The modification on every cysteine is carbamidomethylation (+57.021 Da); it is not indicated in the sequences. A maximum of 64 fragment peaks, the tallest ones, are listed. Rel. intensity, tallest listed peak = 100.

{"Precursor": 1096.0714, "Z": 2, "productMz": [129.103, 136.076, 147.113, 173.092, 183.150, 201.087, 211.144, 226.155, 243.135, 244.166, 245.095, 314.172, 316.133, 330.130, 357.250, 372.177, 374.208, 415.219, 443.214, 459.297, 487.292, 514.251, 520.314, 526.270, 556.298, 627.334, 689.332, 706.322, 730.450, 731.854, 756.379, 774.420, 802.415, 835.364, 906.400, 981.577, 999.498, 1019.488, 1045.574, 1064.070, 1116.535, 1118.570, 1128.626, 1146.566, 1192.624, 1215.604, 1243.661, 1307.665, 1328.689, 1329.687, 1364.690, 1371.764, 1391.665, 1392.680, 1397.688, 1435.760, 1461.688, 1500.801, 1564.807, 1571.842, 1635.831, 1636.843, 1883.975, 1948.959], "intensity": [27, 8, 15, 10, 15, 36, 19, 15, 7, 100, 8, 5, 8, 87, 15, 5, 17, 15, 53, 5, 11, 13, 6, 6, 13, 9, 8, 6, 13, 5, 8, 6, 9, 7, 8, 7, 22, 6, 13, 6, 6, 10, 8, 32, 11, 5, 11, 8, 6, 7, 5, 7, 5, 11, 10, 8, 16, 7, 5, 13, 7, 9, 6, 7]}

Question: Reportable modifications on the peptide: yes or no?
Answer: Yes, the peptide bears oxidation on M12.

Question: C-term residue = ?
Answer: Lysine, K.

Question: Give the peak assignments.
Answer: 129.10 = y1-H2O; 136.08 = imm(Y); 147.11 = y1; 173.09 = a2; 183.15 = int(PL-CO); 201.09 = b2; 211.14 = int(PL); 226.16 = y2-H2O; 243.14 = int(EI); 244.17 = y2; 245.10 = int(PM[Oxidation]); 314.17 = int(IAE); 316.13 = int(PM[Oxidation]A); 330.13 = b3; 357.25 = y3; 372.18 = int(EEI); 374.21 = int(PLY); 415.22 = a4; 443.21 = b4; 487.29 = int(PLYI); 520.31 = y4; 526.27 = int(PM[Oxidation]APL); 556.30 = b5; 627.33 = b6; 689.33 = int(PM[Oxidation]APLY); 730.45 = y6; 756.38 = b7; 981.58 = y9-CH4SO; 999.50 = b9; 1045.57 = y9; 1064.07 = precursor-CH4SO 2+; 1118.57 = a10; 1146.57 = b10; 1243.66 = y11-CH4SO; 1307.67 = y11; 1371.76 = y12-CH4SO; 1397.69 = b13-CH4SO; 1435.76 = y12; 1461.69 = b13; 1500.80 = y13-CH4SO; 1564.81 = y13; 1571.84 = y14-CH4SO; 1635.83 = y14; 1636.84 = y14 iso1; 1883.98 = b17-CH4SO

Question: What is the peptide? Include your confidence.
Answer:
1) AEEIIAEKDFPM[Oxidation]APLYIPK, 99%